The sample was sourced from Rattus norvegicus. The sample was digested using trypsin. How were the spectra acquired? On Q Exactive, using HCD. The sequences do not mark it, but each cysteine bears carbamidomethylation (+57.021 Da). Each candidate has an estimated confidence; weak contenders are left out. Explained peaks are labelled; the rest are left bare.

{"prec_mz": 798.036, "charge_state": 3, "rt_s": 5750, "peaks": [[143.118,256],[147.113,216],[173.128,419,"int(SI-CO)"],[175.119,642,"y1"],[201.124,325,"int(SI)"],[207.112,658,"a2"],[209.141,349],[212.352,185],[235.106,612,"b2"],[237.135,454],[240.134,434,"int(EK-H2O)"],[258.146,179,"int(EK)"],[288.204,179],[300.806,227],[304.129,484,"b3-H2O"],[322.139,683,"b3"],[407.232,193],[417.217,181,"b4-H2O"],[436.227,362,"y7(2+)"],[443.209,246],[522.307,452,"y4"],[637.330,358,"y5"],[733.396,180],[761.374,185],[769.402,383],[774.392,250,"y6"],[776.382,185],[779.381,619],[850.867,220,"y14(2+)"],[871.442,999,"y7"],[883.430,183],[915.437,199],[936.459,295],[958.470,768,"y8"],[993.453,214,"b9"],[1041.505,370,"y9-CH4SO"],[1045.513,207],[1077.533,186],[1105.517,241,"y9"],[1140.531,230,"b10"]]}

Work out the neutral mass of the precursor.
By the relation M = (m/z − 1.00728) × 3, M is 2391.086 Da.

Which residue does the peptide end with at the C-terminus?
Arginine (R).

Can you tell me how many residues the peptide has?
20 amino acid residues.

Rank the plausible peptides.
YASIEKN(deam)GEFFM(ox)SPHDFVTR [90%]

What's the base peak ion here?
Peak m/z 871.442 -> y7: the last 7 residues (PHDFVTR), charge 1+.